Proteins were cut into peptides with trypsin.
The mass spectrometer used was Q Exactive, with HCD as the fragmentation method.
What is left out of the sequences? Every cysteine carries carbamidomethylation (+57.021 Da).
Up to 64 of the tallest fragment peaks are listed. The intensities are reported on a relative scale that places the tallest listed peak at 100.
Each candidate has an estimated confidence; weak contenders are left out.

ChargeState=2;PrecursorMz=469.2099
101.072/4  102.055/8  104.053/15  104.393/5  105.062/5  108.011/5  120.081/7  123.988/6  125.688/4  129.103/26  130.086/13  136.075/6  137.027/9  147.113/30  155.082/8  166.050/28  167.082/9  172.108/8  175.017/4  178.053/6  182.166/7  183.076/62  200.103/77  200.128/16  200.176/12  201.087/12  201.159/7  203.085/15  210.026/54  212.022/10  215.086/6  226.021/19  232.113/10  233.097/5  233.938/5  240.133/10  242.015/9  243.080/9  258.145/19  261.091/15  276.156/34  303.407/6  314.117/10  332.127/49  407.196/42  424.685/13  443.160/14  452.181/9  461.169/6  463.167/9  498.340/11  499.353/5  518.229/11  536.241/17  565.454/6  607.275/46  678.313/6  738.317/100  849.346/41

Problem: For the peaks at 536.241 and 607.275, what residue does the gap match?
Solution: Observed 71.034, residue mass 71.037, matched to alanine (A).

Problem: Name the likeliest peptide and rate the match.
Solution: {"AQMAEMEK": "very strong, 99%"}

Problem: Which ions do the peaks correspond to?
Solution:
imm Q 101.07
imm E 102.06
imm M 104.05
y1-H2O 129.10
y1-NH3 130.09
y1 147.11
a2 172.11
b2-NH3 183.08
b2 200.10
internal AE 201.09
internal MA 203.09
internal EM-CO 233.10
internal EM-H2O 243.08
y2-H2O 258.15
internal EM 261.09
y2 276.16
b3-NH3 314.12
internal MAE 332.13
y3 407.20
y7-H2O^2 424.69
internal AEME 461.17
internal MAEM 463.17
y4-H2O 518.23
y4 536.24
y5 607.28
y6 738.32
y7-NH3 849.35

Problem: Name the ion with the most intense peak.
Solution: The peak at m/z 738.317 comes from y6, that is, the last 6 residues (MAEMEK), charge 1+.

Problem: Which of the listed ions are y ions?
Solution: y1, y2, y3, y4, y5 and y6.